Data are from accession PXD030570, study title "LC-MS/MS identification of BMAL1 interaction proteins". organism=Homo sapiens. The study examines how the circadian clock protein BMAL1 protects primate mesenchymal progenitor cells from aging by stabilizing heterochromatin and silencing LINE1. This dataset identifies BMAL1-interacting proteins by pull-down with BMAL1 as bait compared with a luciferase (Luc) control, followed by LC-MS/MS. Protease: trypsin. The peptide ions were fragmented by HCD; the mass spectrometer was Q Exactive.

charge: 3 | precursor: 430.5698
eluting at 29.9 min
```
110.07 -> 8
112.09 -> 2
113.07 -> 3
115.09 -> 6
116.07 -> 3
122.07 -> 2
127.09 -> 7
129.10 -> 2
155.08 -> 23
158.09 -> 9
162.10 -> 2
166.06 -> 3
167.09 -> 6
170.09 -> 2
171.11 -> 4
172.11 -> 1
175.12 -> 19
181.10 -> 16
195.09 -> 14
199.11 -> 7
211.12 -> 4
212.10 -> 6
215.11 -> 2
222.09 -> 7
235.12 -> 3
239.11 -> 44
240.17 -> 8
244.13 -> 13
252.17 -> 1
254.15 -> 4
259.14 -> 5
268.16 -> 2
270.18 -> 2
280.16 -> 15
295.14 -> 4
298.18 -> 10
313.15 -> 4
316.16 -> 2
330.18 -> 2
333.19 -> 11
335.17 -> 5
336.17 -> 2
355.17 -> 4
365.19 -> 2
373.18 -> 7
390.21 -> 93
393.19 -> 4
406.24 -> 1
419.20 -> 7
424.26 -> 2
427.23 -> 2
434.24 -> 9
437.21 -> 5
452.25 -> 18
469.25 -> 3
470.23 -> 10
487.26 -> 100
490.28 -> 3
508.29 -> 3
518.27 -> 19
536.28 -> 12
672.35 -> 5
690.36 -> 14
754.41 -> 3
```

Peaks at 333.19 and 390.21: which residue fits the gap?
The interval measures 57.02 and matches glycine (G), residue mass 57.02.

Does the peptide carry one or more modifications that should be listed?
No, nothing to report.

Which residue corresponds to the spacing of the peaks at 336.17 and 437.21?
Gap 101.04: threonine (T), residue mass 101.05.

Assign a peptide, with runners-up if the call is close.
- THPTVPGIPGGTR 99%

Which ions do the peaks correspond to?
  175.12 y1 +R
  333.19 y3 +GT
  390.21 y4 +G
  487.26 y5 +P
  244.13 y5^2
  239.11 b2 +TH
  336.17 b3 +P
  437.21 b4 +T
  536.28 b5 +V
  690.36 b7 +PG
  158.09 y1-NH3
  259.14 y2-NH3
  316.16 y3-NH3
  373.18 y4-NH3
  469.25 y5-H2O
  470.23 y5-NH3
  419.20 b4-H2O
  518.27 b5-H2O
  672.35 b7-H2O
  211.12 a2
  508.29 a5
  127.09 internal PG-CO
  155.08 internal PG
  171.11 internal GI
  181.10 internal PT-H2O
  199.11 internal PT
  212.10 internal PGG
  235.12 internal HP
  254.15 internal VPG
  268.16 internal PGI
  280.16 internal PTV-H2O
  298.18 internal PTV
  313.15 internal PGGT
  452.25 internal PTVPG
  110.07 Imm-H
  112.09 Imm-R-NH3

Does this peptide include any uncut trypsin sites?
No missed cleavages.

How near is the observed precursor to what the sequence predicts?
The error is -0.9 ppm, given a calculated m/z of 430.5702.

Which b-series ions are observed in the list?
b2, b3, b4, b5 and b7.

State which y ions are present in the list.
y1, y3, y4 and y5.